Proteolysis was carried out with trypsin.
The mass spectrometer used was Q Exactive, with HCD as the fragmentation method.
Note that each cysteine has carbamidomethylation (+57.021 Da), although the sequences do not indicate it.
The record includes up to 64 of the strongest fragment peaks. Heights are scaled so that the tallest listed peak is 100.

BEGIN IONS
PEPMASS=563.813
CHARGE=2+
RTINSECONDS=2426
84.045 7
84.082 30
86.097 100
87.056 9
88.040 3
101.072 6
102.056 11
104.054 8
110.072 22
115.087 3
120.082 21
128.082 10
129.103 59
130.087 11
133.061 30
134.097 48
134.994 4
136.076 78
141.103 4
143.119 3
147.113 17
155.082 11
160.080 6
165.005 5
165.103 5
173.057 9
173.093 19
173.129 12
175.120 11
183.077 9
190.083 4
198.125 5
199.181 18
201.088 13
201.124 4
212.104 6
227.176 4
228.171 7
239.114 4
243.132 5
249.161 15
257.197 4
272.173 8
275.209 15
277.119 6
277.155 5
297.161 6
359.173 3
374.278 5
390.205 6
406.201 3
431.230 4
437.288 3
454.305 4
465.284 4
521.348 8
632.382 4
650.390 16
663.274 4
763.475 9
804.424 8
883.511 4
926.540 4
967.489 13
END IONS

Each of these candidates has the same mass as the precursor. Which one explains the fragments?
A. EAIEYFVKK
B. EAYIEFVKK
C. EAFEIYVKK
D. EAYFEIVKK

B

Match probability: 0.99
Peak labels:
- 147.11: y_1
- 275.21: y_2
- 374.28: y_3
- 521.35: y_4
- 650.39: y_5
- 763.48: y_6
- 926.54: y_7
- 201.09: b_2
- 129.10: y_1-18
- 130.09: y_1-17
- 257.20: y_2-18
- 632.38: y_5-18
- 183.08: b_2-18
- 102.06: a_1
- 173.09: a_2
- 228.17: internal-VK
- 249.16: internal-YI-28
- 277.12: internal-EF
- 277.16: internal-YI
- 390.21: internal-IEF
- 406.20: internal-YIE
- 84.05: imm. E-18
- 84.08: imm. K-17
- 86.10: imm. L/I
- 120.08: imm. F
- 136.08: imm. Y